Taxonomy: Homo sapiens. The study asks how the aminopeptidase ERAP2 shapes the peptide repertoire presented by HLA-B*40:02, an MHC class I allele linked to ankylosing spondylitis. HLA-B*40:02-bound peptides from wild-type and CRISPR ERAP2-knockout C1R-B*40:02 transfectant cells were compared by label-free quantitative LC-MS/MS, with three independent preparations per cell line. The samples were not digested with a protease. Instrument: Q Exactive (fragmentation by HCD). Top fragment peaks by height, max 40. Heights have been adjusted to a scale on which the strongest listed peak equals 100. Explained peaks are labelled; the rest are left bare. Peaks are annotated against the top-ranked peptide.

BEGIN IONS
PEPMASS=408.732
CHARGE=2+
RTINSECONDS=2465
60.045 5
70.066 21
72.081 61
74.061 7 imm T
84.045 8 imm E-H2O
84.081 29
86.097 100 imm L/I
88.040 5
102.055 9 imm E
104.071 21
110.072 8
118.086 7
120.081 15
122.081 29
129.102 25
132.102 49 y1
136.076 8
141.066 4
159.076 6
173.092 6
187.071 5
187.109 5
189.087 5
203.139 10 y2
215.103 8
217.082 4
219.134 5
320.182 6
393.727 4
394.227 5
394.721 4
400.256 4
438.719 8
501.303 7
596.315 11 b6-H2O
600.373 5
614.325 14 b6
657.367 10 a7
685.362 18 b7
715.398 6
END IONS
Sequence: RELGGTAL
Estimated probability: 0.65
Not ruled out: none